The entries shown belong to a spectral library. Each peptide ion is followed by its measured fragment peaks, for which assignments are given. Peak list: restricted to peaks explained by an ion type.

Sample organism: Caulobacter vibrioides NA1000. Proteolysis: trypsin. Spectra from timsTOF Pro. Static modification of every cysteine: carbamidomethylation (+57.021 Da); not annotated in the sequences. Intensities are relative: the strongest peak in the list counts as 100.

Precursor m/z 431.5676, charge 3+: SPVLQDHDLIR
375.697 35 [y6-H2O++]
401.282 66 [y3]
516.312 100 [y4]
603.336 56 [y10++]
653.369 49 [y5]
768.405 42 [y6]
896.455 57 [y7]
1108.603 14 [y9]
Confidence in the match: 99%

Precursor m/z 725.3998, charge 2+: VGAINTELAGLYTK
228.132 11 [b3]
242.150 5 [internal GAI]
313.222 26 [a4]
341.218 8 [b4]
411.223 16 [y3]
455.254 8 [b5]
524.298 6 [y4]
539.287 19 [b6-NH3]
581.328 32 [y5]
603.336 5 [y11-NH3++]
638.846 5 [y12-NH3++]
652.368 33 [y6]
667.356 16 [y13-NH3++]
685.350 12 [b7]
716.396 19 [precursor-H2O++]
765.452 36 [y7]
894.484 22 [y8]
995.541 40 [y9]
1109.583 87 [y10]
1222.672 45 [y11]
1449.797 100 [precursor]
Confidence in the match: 99%

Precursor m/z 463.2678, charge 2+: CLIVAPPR
246.127 57 [a2]
274.120 14 [b2]
352.203 11 [y3-NH3]
369.193 2 [b3-H2O]
369.227 24 [y3]
387.202 21 [b3]
423.237 8 [y4-NH3]
440.262 35 [y4]
539.307 4 [b5-H2O]
539.330 100 [y5]
557.314 3 [b5]
652.412 79 [y6]
Confidence in the match: 99%